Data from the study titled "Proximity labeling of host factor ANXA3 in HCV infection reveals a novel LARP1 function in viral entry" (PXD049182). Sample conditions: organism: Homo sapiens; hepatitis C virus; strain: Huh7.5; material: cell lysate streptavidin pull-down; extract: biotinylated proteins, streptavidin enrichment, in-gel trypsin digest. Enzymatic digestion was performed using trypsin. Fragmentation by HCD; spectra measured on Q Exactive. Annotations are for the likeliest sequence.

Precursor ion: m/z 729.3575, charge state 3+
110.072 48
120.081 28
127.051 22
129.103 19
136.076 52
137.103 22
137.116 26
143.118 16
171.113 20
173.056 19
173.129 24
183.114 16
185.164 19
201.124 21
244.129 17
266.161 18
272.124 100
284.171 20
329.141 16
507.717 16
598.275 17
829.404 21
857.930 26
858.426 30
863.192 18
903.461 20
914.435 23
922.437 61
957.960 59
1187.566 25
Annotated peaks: 284.17 -> y2, 903.46 -> y8, 829.40 -> y14^2, 857.93 -> y15^2, 922.44 -> y16^2, 957.96 -> y17^2, 173.06 -> b2, 272.12 -> b3, 137.12 -> y1-H2O, 266.16 -> y2-H2O, 183.11 -> y3-H2O^2, 244.13 -> a3, 143.12 -> internal VA-CO, 171.11 -> internal VA, 173.13 -> internal TV-CO, 201.12 -> internal TV, 110.07 -> imm H, 120.08 -> imm F, 858.43 -> y15^2 13C
Possible peptides:
* GDVAEGDLIEHFSQFGTVEK[+8.0142] | 90%
Chemical formula: C90[13C]6H144N22[15N]2O34; Theoretical neutral mass: 2185.0419 Da; Precursor error: +4.0 ppm; From protein: Heterogeneous nuclear ribonucleoprotein A0 (HNRNPA0, Q13151); Location: 107-126; Measured neutral mass: 2185.051 Da; Order taken from the database: G1-D2, D7-F12, S13-V18, E19-K20